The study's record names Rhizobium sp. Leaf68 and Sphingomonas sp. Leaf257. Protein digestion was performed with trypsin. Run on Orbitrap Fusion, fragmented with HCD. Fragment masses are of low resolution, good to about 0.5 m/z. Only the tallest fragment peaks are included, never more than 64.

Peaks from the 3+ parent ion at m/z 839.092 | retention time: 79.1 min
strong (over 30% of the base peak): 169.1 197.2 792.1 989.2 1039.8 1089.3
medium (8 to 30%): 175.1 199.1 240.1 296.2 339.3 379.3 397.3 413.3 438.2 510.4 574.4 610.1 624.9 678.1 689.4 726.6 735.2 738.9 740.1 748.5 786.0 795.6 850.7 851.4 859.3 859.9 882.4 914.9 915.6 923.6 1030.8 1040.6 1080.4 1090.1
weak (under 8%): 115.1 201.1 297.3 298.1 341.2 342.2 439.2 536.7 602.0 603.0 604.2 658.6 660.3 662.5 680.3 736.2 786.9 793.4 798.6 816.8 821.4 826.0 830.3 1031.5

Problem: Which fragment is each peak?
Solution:
175.1 → y1 +R
413.3 → y3 +TH
678.1 → y5 +HQ
735.2 → y6 +G
882.4 → y7 +F
510.4 → y8^2 +H
574.4 → y10^2 +GA
624.9 → y11^2 +T
689.4 → y12^2 +E
738.9 → y13^2 +V
795.6 → y14^2 +L
859.3 → y15^2 +Q
923.6 → y16^2 +Q
989.2 → y17^2 +M
1039.8 → y18^2 +T
1089.3 → y19^2 +V
726.6 → y19^3
792.1 → y21^3 +PV
240.1 → b3 +AAP
339.3 → b4 +V
438.2 → b5 +V
660.3 → y5-H2O
680.3 → y12-H2O^2
115.1 → a2
736.2 → y6 M+1

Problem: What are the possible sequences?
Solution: AAPVVTMQQLVETGAHFGHQTHR (prob. 99%)

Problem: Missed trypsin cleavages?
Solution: None were missed.

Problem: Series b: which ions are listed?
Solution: b3, b4 and b5.

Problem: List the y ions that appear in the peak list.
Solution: y1, y3, y5, y6, y7, y8, y10, y11, y12, y13, y14, y15, y16, y17, y18, y19 and y21.

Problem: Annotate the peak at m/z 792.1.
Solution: m/z: 792.1 | Ion: y21^3 | Description: the last 21 residues (PVVTMQQLVETGAHFGHQTHR), charge 3+